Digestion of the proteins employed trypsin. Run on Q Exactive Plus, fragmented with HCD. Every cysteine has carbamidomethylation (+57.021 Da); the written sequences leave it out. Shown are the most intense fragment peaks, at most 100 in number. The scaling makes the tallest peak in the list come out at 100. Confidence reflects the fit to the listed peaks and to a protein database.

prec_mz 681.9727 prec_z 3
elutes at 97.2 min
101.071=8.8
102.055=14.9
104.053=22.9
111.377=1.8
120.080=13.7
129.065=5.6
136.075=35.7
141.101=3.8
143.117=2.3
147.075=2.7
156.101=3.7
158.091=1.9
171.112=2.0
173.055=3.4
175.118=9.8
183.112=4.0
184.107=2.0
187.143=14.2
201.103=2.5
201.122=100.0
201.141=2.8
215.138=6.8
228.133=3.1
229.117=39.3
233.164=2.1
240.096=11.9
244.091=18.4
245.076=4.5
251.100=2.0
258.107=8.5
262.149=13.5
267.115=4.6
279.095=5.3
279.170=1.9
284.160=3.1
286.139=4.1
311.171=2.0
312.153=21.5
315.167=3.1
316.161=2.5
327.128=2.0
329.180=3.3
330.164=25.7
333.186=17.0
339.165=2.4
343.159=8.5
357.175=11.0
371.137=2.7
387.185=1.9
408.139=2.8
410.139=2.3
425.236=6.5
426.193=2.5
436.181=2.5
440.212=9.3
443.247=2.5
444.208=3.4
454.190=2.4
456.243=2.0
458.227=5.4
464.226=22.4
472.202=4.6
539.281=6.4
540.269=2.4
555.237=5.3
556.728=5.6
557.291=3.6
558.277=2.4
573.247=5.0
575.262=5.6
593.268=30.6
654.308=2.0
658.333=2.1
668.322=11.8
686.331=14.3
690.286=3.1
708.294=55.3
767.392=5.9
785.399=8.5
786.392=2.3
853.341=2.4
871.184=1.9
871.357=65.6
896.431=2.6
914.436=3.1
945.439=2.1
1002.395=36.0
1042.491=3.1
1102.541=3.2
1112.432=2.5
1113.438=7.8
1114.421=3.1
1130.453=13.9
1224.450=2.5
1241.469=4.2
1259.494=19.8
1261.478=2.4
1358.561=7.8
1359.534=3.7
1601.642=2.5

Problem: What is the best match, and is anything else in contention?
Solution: DITLN(deam)GAVEQMYDEMASR
Match probability: 85%
Could also be: none of these, 15%

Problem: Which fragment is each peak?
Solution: 101.071: Imm-Q; 102.055: Imm-E; 104.053: Imm-M; 129.065: int GA; 136.075: Imm-Y; 143.117: int AV-CO; 158.091: y1-NH3; 171.112: int AV; 173.055: int N(deam)G; 175.118: y1; 187.143: int IT-CO; 201.122: a2; 215.138: int IT; 228.133: int GAV; 229.117: b2; 240.096: int EQ-H2O; 244.091: int N(deam)GA; 245.076: int DE; 251.100: int YD-CO; 258.107: int EQ; 262.149: y2; 279.095: int YD; 286.139: int LN(deam)G; 312.153: b3-H2O; 316.161: y3-NH3; 330.164: b3; 333.186: y3; 339.165: int VEQ-H2O; 343.159: int N(deam)GAV; 357.175: int VEQ; 387.185: int TLN(deam)G; 408.139: int YDE; 410.139: int MYD; 425.236: b4-H2O; 436.181: y7^2; 443.247: b4; 464.226: y4; 540.269: b5-H2O; 556.728: y9-H2O^2; 558.277: b5; 575.262: y5-H2O; 593.268: y5; 658.333: a7; 668.322: b7-H2O; 686.331: b7; 690.286: y6-H2O; 708.294: y6; 767.392: b8-H2O; 785.399: b8; 853.341: y7-H2O; 871.357: y7; 896.431: b9-H2O; 914.436: b9; 1002.395: y8; 1042.491: b10; 1112.432: y9-H2O; 1130.453: y9; 1259.494: y10; 1358.561: y11; 1601.642: y14

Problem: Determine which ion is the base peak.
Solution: The ion observed at m/z 201.122 is a2. It represents the first 2 residues (DI), charge 1+, minus CO.

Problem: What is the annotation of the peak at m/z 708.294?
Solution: The m/z 708.294 peak is y6, meaning the last 6 residues (DEMASR), charge 1+.

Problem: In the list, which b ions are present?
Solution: b2, b3, b4, b5, b7, b8, b9 and b10.